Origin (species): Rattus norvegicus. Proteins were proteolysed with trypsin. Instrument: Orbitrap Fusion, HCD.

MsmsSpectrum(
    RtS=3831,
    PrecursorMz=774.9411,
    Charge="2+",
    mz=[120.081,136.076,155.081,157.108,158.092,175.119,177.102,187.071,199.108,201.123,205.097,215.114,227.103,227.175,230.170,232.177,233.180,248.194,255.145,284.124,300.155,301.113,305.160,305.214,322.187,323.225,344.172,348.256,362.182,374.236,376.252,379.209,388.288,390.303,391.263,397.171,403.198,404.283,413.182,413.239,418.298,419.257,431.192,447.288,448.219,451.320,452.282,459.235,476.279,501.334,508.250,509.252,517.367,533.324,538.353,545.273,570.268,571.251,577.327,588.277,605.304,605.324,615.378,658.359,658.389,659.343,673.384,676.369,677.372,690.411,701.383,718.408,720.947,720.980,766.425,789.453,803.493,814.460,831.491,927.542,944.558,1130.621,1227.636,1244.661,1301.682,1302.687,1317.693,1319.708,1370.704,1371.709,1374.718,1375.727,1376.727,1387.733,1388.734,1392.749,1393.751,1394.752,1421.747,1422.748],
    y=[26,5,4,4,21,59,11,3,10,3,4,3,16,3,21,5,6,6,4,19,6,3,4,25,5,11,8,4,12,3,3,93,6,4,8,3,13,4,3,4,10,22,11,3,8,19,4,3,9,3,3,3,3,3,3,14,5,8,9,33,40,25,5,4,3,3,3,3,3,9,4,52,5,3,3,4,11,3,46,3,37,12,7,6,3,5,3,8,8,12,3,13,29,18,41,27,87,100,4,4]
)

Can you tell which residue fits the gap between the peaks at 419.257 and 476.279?
The gap equals 57.022 and corresponds to glycine (G), which has a residue mass of 57.021.

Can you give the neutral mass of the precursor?
1547.868 Da, where the mass equals 2 times (m/z − 1.00728).

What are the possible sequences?
- (tmtpro)-NGELLLPEGFR: confident, 99%

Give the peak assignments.
175.119 = y1 | 322.187 = y2 | 379.209 = y3 | 508.250 = y4 | 605.304 = y5 | 1130.621 = y10 | 419.257 = b1 | 476.279 = b2 | 605.324 = b3 | 718.408 = b4 | 831.491 = b5 | 157.108 = y1-H2O | 158.092 = y1-NH3 | 305.160 = y2-NH3 | 362.182 = y3-NH3 | 588.277 = y5-NH3 | 701.383 = b4-NH3 | 814.460 = b5-NH3 | 927.542 = b6-NH3 | 391.263 = a1 | 577.327 = a3 | 690.411 = a4 | 803.493 = a5 | 766.425 = precursor-NH3++ | 177.102 = int(GF-CO) | 187.071 = int(GE) | 199.108 = int(PE-CO) | 205.097 = int(GF) | 227.103 = int(PE) | 227.175 = int(LL) | 284.124 = int(PEG) | 300.155 = int(GEL) | 413.239 = int(GELL) | 431.192 = int(PEGF) | 120.081 = F immonium | 305.214 = cleaved tag

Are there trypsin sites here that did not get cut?
No.